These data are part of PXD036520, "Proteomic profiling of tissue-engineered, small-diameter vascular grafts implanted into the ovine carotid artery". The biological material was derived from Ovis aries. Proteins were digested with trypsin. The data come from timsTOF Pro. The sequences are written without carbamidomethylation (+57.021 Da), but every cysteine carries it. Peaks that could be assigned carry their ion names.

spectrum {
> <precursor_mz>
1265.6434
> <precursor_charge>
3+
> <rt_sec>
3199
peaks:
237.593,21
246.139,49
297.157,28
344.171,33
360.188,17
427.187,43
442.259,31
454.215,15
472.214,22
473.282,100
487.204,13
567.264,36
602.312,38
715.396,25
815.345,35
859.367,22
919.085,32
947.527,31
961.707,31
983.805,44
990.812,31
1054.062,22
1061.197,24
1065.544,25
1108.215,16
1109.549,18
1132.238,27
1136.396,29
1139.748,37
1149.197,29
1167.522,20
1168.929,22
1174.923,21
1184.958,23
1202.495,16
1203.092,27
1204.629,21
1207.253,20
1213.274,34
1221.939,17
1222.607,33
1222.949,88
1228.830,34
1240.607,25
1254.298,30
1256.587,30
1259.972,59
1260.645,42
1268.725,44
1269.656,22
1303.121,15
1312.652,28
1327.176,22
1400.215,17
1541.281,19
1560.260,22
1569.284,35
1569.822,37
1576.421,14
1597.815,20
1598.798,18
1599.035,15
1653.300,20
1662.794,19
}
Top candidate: unknown
Precursor neutral mass: 3793.908 Da